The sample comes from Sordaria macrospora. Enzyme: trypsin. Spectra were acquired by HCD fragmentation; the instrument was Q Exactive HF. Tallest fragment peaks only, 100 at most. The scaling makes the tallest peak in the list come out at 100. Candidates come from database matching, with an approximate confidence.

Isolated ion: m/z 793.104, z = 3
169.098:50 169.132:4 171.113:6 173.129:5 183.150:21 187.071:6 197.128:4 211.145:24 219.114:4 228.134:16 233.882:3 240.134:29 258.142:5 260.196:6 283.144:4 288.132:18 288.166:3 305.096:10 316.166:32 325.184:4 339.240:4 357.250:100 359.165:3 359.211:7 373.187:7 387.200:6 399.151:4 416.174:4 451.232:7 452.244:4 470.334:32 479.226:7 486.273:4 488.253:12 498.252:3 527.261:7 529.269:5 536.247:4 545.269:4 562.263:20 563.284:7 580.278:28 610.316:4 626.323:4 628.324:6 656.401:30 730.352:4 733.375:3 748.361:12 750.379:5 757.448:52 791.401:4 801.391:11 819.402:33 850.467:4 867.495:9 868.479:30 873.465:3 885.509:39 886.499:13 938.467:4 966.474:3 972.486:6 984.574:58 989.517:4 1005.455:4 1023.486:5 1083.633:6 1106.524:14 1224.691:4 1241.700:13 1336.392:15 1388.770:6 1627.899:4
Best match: GIPAFYTPAAFGTVVQTGELPLK [secure, 99%]
Formula: C113H173N25O31; Theoretical neutral mass: 2376.2729 Da; Bonds covered: 13 of 22; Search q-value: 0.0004; Protein match: Succinyl-CoA:3-ketoacid-coenzyme A transferase (SMACR_05910, A0A8S8ZW97); Protein positions: 148-170; Protein's organism: Sordaria macrospora; Neutral mass: 2376.290 Da
Fragment annotation:
- int. PA, 169.098
- b2, 171.113
- int. IP-CO, 183.150
- int. GE, 187.071
- int. IP, 211.145
- int. AF, 219.114
- int. VQ, 228.134
- int. PAA, 240.134
- y2, 260.196
- int. PAF, 316.166
- y3-H2O, 339.240
- y3, 357.250
- int. PAAF, 387.200
- y4, 470.334
- int. PAFY, 479.226
- b5, 486.273
- int. PAAFGT, 545.269
- int. PAFYT, 580.278
- y6, 656.401
- b7, 750.379
- y7, 757.448
- y8-H2O, 867.495
- y8-NH3, 868.479
- y8, 885.509
- y9, 984.574
- b10, 989.517
- y10, 1083.633
- y12-NH3, 1224.691
- y12, 1241.700
- y13, 1388.770
- y16, 1627.899